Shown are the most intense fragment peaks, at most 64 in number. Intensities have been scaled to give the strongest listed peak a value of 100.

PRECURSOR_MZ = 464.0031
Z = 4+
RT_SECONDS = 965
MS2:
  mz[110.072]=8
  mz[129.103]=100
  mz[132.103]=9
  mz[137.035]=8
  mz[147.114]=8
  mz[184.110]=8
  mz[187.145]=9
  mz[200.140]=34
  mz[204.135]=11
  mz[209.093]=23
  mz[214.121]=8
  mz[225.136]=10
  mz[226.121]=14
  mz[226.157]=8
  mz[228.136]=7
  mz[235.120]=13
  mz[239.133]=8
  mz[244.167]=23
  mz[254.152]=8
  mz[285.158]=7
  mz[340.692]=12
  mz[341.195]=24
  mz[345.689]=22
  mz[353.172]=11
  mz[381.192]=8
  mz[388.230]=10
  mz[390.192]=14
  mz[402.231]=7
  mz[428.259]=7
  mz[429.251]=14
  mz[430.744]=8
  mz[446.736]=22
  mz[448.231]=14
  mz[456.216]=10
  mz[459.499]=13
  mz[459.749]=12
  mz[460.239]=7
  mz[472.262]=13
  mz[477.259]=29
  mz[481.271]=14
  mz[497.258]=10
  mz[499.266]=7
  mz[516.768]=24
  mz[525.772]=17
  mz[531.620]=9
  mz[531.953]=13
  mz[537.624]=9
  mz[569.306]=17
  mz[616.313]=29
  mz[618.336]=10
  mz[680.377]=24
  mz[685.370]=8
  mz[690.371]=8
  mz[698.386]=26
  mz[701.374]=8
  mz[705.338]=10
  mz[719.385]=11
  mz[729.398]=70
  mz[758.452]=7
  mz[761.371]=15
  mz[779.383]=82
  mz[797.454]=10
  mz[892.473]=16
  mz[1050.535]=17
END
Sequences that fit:
* NKPHVNIGTIGH(ox)IDHGK - moderate, 75%
* anything else - very low, 25%
Measured neutral mass: 1851.983 Da
Peak annotations:
110.072	immonium H
129.103	y(1)-H2O
147.114	y(1)
200.140	internal-NI-CO
204.135	y(2)
214.121	internal-VN
225.136	b(2)-H2O
226.121	b(2)-NH3
226.157	internal-KP
228.136	internal-NI
235.120	internal-PH
239.133	b(4)^2
285.158	y(5)^2
341.195	y(3)
345.689	b(6)^2
353.172	y(6)-NH3^2
381.192	y(7)-H2O^2
390.192	y(7)^2
402.231	b(7)^2
430.744	b(8)^2
446.736	y(8)^2
448.231	internal-PHVN
456.216	y(4)
459.499	precursor-H2O^4
459.749	precursor-NH3^4
460.239	b(4)-NH3
472.262	b(9)-H2O^2
477.259	b(4)
481.271	b(9)^2
497.258	y(9)^2
516.768	y(10)-H2O^2
525.772	y(10)^2
537.624	y(15)^3
569.306	y(5)
618.336	precursor^3
690.371	b(6)
705.338	y(6)-NH3
761.371	y(7)-H2O
779.383	y(7)
892.473	y(8)
1050.535	y(10)

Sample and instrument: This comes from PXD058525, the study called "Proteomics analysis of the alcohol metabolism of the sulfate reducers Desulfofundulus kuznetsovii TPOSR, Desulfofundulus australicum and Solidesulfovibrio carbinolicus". Recorded for this sample: material: cells; genotype: wild type; treatment: electron donor: methanol; dose: 20 mM; medium: sulfate basal medium with cobalt and vitamin B12; time: mid-exponential phase. Proteins were subjected to digestion with trypsin. Recorded with HCD fragmentation (instrument: Orbitrap Exploris 480).